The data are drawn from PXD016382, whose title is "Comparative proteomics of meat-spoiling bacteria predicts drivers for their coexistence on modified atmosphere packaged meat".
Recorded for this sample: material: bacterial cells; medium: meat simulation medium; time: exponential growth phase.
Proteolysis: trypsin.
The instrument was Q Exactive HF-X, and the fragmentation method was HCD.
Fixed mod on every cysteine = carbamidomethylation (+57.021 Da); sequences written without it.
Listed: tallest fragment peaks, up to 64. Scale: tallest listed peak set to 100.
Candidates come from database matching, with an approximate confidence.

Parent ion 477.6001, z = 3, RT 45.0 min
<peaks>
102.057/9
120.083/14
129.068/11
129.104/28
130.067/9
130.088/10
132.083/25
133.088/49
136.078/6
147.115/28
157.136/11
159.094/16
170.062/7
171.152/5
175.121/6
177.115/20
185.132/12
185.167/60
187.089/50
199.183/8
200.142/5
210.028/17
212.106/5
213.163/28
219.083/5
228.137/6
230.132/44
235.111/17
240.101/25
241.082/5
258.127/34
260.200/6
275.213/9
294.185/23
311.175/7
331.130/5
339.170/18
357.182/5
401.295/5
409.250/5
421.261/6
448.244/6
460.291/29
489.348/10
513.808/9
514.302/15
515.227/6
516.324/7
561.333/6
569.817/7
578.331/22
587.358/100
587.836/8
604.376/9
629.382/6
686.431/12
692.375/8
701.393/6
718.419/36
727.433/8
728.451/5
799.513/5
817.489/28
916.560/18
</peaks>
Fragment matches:
immonium E 102.06
y1-H2O 129.10
y1-NH3 130.09
y1 147.12
immonium W 159.09
a2 230.13
b2 258.13
y2 275.21
NDT internal 331.13
EQV-H2O internal 339.17
EQV internal 357.18
y7++ 409.25
y4 489.35
y9-H2O++ 513.81
y9-NH3++ 514.30
b4 515.23
y10-H2O++ 578.33
y5 604.38
y6-NH3 701.39
y6 718.42
y7 817.49
y8 916.56
Candidate: AWEQVVNDTLKK (confidence 0.99)
PTMs: none | Formula: C64H103N17O20 | Precursor mass error: +15.3 ppm | Share of listed intensity explained: 36% | Cleavages seen: 8 of 11 | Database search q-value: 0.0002 | Neutral mass: 1429.778 Da | Order not fixed by the main ion series: A1-W2, E3-Q4, T9-L10